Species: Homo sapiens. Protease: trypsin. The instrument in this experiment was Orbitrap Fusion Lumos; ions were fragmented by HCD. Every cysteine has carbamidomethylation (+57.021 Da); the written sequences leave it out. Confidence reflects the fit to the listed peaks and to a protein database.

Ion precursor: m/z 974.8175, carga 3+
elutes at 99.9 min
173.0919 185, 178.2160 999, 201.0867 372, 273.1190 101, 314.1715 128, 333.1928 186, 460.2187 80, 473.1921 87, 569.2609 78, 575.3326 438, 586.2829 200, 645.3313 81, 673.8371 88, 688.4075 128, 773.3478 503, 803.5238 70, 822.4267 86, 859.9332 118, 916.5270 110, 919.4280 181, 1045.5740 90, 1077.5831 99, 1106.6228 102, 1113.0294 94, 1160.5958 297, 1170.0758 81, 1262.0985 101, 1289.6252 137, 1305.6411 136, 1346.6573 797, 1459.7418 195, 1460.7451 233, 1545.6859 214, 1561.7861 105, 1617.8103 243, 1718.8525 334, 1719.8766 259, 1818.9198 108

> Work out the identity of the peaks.
333.1928  y2 +WK
575.3326  y3 +K[GG]
688.4075  y4 +I
916.5270  y6 +DL
1045.5740  y7 +E
1160.5958  y8 +D
1289.6252  y9 +E
1346.6573  y10 +G
673.8371  y10^2+
1459.7418  y11 +I
1617.8103  y13 +GT
1718.8525  y14 +T
859.9332  y14^2+
201.0867  b2 +AE
314.1715  b3 +I
586.2829  b6 +SNA
1305.6411  b12
569.2609  b6-17
173.0919  a2
273.1190  SNA internal
1460.7451  y11 M+1

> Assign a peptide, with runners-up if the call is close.
AEISNAIDQYVTGTIGEDEDLIK[GG]WK
Match probability: 99%

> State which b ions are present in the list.
b2, b3, b6 and b12.

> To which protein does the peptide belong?
Bifunctional purine biosynthesis protein ATIC (ATIC, P31939), residues 485 to 509.

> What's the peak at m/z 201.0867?
The ion at m/z 201.0867 is b2, corresponding to the first 2 residues (AE), charge 1+.